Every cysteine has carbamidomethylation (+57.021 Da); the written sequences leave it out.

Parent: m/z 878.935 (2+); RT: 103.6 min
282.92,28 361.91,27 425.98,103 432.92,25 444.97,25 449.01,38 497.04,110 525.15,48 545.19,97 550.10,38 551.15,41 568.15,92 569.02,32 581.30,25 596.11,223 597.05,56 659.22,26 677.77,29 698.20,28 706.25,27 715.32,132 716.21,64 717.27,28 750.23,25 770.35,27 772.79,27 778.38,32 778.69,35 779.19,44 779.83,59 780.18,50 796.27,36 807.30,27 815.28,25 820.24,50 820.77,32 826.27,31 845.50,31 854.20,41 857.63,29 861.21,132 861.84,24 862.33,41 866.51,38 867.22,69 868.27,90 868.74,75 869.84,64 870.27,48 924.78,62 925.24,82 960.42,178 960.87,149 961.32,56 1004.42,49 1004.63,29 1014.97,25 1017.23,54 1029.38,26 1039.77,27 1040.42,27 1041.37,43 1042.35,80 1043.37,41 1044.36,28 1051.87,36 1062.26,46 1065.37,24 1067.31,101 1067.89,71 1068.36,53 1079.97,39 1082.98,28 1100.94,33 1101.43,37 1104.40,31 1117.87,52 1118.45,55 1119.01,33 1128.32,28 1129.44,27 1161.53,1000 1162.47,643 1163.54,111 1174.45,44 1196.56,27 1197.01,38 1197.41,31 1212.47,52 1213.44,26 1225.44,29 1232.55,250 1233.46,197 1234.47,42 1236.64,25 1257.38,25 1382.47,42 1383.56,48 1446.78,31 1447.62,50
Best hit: YFDVAPWYGLGLAER (0.99)
Modifications: none; Matched intensity: 49%; Measured neutral mass: 1755.855 Da; Stretches of unproven order: Y1-D3, P6-Y8, G9-L10, G11-R15
Fragment assignments: 425.98 = b3, 497.04 = a4, 525.15 = b4, 545.19 = y5, 568.15 = a5, 596.11 = b5, 597.05 = b5+i, 715.32 = y7, 716.21 = y7+i, 861.21 = b7-18, 1042.35 = b8, 1043.37 = b8+i, 1161.53 = y10, 1162.47 = y10+i, 1212.47 = b10, 1213.44 = b10+i, 1232.55 = y11, 1233.46 = y11+i

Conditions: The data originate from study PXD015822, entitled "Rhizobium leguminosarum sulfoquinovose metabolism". The sample originates from Rhizobium cf. leguminosarum. Sample conditions: material: whole cell lysate; treatment: sulfoquinovose. Protease used: trypsin. Mass spectrometer LTQ Orbitrap Elite, fragmentation CID. Low-resolution MS/MS; allow 0.5 m/z on fragment masses.